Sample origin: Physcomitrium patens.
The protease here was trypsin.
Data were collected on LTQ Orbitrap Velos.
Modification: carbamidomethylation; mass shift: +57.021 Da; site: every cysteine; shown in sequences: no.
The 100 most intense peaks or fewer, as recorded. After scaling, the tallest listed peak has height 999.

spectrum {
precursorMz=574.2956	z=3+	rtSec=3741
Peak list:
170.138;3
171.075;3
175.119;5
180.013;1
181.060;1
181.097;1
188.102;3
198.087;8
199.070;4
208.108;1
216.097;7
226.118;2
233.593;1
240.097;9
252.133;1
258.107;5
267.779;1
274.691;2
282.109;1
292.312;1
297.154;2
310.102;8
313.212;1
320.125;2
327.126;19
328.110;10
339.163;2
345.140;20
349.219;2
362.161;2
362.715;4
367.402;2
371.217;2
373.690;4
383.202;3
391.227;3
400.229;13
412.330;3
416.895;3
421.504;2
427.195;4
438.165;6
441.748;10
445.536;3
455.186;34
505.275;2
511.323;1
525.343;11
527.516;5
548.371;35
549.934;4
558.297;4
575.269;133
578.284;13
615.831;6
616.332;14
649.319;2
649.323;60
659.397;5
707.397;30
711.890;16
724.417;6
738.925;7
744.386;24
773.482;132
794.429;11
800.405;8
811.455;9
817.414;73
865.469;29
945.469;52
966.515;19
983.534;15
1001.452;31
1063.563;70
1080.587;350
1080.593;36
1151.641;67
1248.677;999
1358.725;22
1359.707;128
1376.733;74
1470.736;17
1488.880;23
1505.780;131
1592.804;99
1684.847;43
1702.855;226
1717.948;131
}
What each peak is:
* 175.12 = y1
* 188.10 = a2
* 198.09 = b2-H2O
* 199.07 = b2-NH3
* 216.10 = b2
* 226.12 = internal-QP
* 240.10 = internal-EQ-H2O
* 258.11 = internal-EQ
* 297.15 = internal-QPA
* 327.13 = b3-H2O
* 328.11 = b3-NH3
* 345.14 = b3
* 362.72 = y7 2+
* 383.20 = y4-NH3
* 400.23 = y4
* 441.75 = y9 2+
* 455.19 = b4-H2O
* 615.83 = y13-H2O 2+
* 616.33 = y13-NH3 2+
* 707.40 = y7-NH3
* 724.42 = y7
* 744.39 = y15-H2O 2+
* 794.43 = y8-NH3
* 811.46 = y8
* 865.47 = y9-NH3
* 966.52 = y10-NH3
* 983.53 = y10
* 1063.56 = y11-NH3
* 1080.59 = y11
* 1248.68 = y13
* 1358.73 = y14-H2O
* 1359.71 = y14-NH3
* 1376.73 = y14
* 1505.78 = y15
* 1592.80 = y16
Hits:
1. QSEQPAPTASPARPGAR, probability 99%
Bonds covered: 11 of 16
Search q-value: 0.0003
Protein: NSFL1 cofactor p47 (LOC112287090, A0A2K1K1L9)
Location: 222-238
Protein's organism: Physcomitrium patens
Residues the ladder does not order: P5-A6, P11-R13, P14-A16